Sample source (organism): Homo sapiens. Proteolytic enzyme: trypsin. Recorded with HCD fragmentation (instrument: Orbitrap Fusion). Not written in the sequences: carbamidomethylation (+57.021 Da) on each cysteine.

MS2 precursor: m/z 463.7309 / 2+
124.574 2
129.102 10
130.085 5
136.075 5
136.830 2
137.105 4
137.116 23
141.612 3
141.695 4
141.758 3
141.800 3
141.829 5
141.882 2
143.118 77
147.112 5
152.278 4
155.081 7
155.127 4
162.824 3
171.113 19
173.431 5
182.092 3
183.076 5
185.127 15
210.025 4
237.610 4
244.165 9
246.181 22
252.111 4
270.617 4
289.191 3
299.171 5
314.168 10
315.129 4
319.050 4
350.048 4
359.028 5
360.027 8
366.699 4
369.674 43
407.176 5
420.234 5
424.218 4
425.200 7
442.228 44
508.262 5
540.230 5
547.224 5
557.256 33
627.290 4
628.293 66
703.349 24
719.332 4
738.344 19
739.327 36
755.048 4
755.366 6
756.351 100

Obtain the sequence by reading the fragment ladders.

Precursor record: m/z 463.7309 | charge 2+ | neutral mass 925.447 Da.

Series: y; read from: C-terminus; start: water plus a proton (19.018):
y1 185.127: +166.109 = R(+10.01)
y2 314.168: +129.041 = E
y3 442.228: +128.060 = Q
y4 557.256: +115.028 = D
y5 628.293: +71.037 = A
y6 756.351: +128.058 = Q
MH+ exceeds the last y ion by 170.10, corresponding to possibly A + V, or G + L/I (order not shown)

The b series goes from the N-terminus, and its starting value is a proton (1.007):
b2 171.113: +170.106 = possibly A + V, or G + L/I (order not shown)
b3 299.171: +128.058 = Q

Together the steps give <170.106>QADQER(+10), with each open stretch written as its mass.

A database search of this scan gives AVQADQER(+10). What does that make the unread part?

- AV: calculated 170.106, observed 170.106
The peptide's calculated mass is 925.449 Da.

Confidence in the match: very high, 99%
Ions assigned: a(2) = 143.12, b(2) = 171.11, y(1) = 185.13, y(4)-NH3^2 = 270.62, b(3) = 299.17, y(2) = 314.17, internal QAD = 315.13, y(6)-H2O^2 = 369.67, y(3)-H2O = 424.22, y(3)-NH3 = 425.20, y(3) = 442.23, y(4)-NH3 = 540.23, y(4) = 557.26, y(5) = 628.29, y(6)-H2O = 738.34, y(6)-NH3 = 739.33, y(6) = 756.35